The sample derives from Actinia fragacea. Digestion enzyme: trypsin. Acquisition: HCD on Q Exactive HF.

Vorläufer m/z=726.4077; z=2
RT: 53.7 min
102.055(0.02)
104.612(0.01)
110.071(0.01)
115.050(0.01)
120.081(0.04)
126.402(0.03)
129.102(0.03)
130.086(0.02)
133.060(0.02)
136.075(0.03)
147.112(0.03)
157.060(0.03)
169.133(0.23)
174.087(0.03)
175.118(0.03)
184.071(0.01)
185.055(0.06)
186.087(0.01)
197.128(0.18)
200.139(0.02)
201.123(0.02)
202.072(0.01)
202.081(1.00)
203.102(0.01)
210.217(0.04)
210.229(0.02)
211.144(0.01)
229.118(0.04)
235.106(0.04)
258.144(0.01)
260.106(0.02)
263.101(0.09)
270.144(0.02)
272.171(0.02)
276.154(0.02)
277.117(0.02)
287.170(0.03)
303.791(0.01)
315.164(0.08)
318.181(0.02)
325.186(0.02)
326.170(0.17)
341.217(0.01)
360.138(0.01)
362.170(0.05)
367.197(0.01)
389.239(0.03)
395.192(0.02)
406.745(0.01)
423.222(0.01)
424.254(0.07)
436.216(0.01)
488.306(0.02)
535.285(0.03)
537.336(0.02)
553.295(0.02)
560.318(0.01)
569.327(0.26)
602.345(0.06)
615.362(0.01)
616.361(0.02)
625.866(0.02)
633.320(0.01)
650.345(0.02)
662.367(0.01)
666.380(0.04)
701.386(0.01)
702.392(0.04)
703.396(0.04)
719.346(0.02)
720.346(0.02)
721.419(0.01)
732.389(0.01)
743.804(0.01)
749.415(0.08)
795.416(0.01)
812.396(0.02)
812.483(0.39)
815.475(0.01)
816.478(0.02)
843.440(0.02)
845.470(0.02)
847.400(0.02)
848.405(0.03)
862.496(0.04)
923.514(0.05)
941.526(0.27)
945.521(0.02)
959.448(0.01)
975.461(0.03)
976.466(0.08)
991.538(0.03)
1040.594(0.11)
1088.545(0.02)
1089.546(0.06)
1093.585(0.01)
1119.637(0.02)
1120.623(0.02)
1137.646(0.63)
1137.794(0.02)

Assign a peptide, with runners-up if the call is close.
SNIPVEPINVLEK (99%)

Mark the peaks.
102.055  immonium E
129.102  y1-H2O
130.086  y1-NH3
147.112  y1
169.133  internal-PV-CO
174.087  a2
184.071  b2-H2O
185.055  b2-NH3
197.128  internal-PV
201.123  internal-VE-CO
202.081  b2
211.144  internal-IP
229.118  internal-VE
258.144  y2-H2O
276.154  y2
287.170  a3
315.164  b3
325.186  internal-NIP
326.170  internal-PVE
389.239  y3
395.192  b4-NH3
406.745  y7^2
423.222  internal-PVEP
424.254  internal-NIPV
488.306  y4
537.336  internal-PINVL
560.318  y10-H2O^2
569.327  y10^2
602.345  y5
625.866  y11^2
650.345  internal-PVEPIN
666.380  internal-PINVLE
720.346  b7-NH3
812.483  y7
923.514  y8-H2O
941.526  y8
1040.594  y9
1119.637  y10-H2O
1120.623  y10-NH3
1137.646  y10

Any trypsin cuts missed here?
No missed cleavages.